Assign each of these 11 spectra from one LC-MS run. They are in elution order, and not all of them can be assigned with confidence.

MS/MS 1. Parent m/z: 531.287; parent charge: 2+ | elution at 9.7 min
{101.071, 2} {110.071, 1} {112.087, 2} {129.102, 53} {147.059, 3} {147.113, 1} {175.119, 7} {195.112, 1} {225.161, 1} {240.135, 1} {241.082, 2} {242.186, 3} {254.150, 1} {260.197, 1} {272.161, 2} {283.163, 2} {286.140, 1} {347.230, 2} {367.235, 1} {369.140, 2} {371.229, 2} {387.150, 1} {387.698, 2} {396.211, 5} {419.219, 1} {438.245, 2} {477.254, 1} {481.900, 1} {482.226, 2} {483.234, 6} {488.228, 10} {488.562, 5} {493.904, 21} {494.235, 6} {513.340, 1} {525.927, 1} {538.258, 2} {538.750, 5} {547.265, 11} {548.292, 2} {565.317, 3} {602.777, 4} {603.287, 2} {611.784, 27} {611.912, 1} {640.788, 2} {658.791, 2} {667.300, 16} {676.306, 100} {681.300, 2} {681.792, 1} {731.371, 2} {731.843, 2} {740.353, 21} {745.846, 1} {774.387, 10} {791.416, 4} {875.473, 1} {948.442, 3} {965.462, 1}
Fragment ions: -
ID: unassigned

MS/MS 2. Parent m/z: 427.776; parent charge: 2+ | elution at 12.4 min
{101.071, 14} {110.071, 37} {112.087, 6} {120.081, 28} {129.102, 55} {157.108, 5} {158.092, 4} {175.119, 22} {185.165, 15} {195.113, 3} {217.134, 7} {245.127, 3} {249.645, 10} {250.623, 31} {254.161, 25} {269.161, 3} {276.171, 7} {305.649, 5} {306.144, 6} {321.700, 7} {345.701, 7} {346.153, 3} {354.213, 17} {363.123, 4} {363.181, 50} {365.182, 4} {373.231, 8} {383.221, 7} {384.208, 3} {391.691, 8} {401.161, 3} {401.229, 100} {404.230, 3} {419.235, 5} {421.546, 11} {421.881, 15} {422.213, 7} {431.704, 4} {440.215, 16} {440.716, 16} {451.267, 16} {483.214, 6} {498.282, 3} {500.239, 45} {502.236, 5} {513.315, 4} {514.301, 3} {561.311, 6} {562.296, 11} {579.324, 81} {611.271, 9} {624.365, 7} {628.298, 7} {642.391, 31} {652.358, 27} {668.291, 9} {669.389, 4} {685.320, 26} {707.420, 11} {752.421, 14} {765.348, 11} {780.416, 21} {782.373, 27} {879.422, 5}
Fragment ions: -
ID: none found
Several fragments fit a peptide of similar m/z: RPFPPGQHGMR [z=3] - y1+ 175.119 | b2+ 254.161 | y3+ 363.181 | b3+ 401.229 | b4+ 498.282 | y4+ 500.239 | y5+ 628.298 | b6+ 652.358 | y6+ 685.320 | b7+ 780.416 | y7+ 782.373 | y8+ 879.422

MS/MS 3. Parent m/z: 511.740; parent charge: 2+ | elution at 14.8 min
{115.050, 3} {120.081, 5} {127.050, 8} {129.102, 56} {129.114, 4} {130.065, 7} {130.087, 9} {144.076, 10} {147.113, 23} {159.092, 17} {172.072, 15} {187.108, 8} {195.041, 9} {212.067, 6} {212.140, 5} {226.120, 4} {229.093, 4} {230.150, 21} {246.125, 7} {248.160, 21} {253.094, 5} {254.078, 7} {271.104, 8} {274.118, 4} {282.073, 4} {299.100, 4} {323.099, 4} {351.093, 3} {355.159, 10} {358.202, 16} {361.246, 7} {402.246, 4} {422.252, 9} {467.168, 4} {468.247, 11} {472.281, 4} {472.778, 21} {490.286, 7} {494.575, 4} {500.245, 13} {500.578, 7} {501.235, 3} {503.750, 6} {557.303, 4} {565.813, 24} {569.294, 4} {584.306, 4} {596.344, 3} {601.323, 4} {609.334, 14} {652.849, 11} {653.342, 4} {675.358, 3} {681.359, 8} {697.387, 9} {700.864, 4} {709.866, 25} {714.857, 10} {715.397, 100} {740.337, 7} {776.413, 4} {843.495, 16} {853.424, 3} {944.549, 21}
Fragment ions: y1-H2O+ 129.102 | immonium R 129.114 | y1-NH3+ 130.087 | y1+ 147.113 | immonium W 159.092 | y5+ 675.358
ID: SEMDWARK
Probability correct: 30%
Other contenders: none of these [70%]
Probable co-eluting peptide: NGGSSWTKPQEITK [z=3] - b2+ 172.072 | b3+ 229.093 | y2+ 248.160 | y3+ 361.246 | y4+ 490.286 | y6+ 715.397 | y7+ 843.495

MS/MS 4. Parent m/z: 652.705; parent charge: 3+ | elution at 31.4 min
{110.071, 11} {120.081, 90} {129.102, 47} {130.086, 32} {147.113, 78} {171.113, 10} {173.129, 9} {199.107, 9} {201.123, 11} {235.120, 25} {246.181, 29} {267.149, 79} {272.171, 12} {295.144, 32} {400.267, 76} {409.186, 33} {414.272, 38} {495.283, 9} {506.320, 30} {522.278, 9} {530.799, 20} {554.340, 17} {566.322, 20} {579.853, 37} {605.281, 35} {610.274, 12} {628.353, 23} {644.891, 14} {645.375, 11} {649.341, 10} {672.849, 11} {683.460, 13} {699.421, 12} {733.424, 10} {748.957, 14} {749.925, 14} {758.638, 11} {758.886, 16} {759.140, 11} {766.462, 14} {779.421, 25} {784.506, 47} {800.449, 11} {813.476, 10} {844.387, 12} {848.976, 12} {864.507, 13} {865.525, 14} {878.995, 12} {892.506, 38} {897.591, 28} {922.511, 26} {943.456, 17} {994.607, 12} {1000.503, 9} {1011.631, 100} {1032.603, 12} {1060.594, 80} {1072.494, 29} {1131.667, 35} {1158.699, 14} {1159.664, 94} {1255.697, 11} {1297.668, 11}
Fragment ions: -
ID: none found
Several fragments fit a peptide of similar m/z: FFNLTRLPAVK [z=2] - y1+ 147.113 | y2+ 246.181 | b2+ 295.144 | b3+ 409.186 | y4+ 414.272 | y6+ 683.460 | b6+ 779.421 | y7+ 784.506 | b7+ 892.506 | y8+ 897.591 | y9+ 1011.631 | b9+ 1060.594 | y10+ 1158.699 | b10+ 1159.664

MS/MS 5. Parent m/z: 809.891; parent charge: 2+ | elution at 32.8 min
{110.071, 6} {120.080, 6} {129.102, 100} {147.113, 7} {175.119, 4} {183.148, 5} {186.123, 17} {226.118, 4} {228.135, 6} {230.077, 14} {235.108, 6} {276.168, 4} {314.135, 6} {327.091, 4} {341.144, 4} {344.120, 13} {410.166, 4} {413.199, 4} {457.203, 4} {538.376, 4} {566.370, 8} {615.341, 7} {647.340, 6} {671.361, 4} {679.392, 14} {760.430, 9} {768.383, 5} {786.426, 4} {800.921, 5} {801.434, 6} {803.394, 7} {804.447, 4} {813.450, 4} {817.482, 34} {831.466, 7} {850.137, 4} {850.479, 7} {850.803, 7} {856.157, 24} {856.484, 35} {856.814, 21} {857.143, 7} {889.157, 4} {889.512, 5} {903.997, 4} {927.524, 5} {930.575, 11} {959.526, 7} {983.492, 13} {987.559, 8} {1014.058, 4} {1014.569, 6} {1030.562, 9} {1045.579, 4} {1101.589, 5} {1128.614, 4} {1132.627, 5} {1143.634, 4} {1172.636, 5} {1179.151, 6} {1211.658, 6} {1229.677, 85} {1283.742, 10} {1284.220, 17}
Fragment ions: -
ID: unidentified

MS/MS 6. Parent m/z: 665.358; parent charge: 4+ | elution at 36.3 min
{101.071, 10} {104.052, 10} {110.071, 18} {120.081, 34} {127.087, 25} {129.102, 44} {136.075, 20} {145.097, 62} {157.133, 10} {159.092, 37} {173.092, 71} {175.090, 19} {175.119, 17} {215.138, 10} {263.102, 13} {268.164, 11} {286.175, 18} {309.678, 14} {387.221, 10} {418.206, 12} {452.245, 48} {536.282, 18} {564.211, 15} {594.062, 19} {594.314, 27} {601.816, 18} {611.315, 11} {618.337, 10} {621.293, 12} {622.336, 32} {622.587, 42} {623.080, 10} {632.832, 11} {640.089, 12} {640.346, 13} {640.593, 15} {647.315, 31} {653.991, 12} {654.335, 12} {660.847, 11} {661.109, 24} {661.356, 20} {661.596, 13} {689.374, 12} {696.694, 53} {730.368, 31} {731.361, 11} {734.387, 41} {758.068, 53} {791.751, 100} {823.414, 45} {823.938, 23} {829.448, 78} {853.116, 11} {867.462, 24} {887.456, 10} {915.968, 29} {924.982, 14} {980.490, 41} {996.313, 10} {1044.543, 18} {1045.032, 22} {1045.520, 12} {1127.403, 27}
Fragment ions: -
ID: no peptide assigned

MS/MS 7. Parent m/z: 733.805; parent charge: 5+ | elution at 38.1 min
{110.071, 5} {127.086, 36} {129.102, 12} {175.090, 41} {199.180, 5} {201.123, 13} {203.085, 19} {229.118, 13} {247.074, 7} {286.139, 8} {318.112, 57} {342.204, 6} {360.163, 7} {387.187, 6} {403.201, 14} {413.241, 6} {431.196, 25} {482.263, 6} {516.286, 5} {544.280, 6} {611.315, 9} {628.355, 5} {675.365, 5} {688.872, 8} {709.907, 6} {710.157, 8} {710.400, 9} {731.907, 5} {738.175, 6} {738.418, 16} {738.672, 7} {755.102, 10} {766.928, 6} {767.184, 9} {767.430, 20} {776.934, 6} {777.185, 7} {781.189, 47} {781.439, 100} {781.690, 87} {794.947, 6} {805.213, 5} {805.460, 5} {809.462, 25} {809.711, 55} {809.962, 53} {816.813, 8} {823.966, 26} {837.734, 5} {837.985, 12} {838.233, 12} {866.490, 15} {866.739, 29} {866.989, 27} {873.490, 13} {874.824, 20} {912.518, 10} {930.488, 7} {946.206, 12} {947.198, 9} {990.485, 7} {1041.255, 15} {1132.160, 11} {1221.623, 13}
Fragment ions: -
ID: no reliable match

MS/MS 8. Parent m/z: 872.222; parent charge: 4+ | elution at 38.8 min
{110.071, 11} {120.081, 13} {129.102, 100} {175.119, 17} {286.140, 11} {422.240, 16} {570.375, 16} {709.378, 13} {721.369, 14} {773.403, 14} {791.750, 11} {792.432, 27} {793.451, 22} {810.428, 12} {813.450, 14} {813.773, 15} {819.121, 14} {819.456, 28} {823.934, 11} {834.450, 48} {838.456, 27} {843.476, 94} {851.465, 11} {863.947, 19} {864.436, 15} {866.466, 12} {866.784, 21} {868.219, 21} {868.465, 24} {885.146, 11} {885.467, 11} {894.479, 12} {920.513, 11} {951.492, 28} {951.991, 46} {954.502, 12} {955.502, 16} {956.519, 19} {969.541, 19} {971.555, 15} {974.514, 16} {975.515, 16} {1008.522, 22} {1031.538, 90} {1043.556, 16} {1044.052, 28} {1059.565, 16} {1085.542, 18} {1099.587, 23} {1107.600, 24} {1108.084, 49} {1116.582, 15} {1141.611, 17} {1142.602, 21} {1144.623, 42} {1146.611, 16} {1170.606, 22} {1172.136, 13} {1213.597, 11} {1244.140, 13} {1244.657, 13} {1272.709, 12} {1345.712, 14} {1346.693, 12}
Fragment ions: -
ID: not identified

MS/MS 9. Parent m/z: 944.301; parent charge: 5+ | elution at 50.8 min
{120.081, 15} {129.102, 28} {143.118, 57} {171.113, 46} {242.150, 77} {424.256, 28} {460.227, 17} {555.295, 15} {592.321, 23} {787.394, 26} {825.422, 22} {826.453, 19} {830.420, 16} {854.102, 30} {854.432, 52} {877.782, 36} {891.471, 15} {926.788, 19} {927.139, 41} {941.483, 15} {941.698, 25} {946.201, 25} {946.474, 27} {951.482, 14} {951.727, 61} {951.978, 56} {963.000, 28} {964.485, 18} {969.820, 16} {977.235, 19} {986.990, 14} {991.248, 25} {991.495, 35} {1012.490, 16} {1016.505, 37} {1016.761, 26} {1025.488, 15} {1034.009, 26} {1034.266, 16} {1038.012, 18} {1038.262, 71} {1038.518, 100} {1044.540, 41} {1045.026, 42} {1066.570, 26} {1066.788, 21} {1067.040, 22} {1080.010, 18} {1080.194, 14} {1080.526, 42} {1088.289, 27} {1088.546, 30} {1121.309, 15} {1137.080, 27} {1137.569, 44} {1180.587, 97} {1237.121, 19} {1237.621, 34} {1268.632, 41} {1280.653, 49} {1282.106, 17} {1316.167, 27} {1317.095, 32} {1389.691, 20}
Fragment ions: -
ID: no confident match

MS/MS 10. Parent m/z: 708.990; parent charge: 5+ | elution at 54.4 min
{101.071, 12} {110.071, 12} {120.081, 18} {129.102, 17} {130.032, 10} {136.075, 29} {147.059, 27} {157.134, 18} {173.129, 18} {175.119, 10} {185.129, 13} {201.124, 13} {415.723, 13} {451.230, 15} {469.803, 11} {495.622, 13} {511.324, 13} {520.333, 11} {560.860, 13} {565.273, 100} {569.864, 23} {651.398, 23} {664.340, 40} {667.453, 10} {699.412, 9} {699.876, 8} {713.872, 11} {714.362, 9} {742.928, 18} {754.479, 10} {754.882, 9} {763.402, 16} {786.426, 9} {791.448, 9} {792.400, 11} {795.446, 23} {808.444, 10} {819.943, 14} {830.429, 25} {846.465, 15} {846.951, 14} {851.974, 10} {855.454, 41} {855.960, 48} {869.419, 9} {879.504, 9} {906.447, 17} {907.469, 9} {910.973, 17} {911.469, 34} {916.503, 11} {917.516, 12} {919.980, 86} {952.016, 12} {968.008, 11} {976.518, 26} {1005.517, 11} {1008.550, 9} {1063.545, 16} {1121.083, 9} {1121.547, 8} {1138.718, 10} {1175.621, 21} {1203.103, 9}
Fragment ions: -
ID: no peptide assigned

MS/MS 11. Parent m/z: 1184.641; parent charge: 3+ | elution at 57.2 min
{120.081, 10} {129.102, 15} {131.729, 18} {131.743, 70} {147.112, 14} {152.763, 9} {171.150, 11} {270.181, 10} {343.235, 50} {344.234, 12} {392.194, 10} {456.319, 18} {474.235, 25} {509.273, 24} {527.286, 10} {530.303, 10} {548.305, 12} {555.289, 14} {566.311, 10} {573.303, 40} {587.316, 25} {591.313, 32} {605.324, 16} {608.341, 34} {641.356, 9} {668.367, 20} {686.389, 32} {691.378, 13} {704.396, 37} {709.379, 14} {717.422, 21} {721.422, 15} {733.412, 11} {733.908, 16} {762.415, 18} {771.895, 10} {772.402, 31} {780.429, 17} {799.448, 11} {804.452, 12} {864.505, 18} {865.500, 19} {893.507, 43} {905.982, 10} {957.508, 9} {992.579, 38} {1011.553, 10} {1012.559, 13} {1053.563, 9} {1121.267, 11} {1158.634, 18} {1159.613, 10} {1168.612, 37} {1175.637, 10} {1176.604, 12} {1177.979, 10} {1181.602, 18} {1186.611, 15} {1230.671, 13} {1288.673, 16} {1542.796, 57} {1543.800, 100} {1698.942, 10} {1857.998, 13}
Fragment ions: immonium F 120.081 | a2+ 129.102 | y1+ 147.112 | internal AVV 270.181 | y3+ 343.235 | y4+ 456.319 | b5-H2O+ 474.235 | internal PGPSAV 509.273 | b6-H2O+ 573.303 | b6+ 591.313 | b7-H2O+ 686.389 | b7+ 704.396 | y7+ 717.422 | y14++ 771.895 | y8+ 864.505 | y8+ 13C 865.500 | y9+ 1011.553 | y10+ 1158.634 | y14+ 1542.796 | y14+ 13C 1543.800
ID: GVSFTVLPGPSAVVTALVGSGLPTDAFFFGGFLPVK
Probability correct: 90%
Other contenders: -
Mods: none; Theoretical neutral mass: 3550.9116 Da; Cleavages seen: 10 of 35; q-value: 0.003; Organism: Akkermansia muciniphila

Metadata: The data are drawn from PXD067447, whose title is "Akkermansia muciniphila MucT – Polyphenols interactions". This sample is of Akkermansia muciniphila ATCC BAA-835 origin. The sample: strain: MucT (ATCC BAA-835); material: cells; medium: basal medium; treatment: vehicle control; time: 12 h. For digestion, trypsin was used. The spectra come from Orbitrap Exploris 480, and fragmentation was by HCD.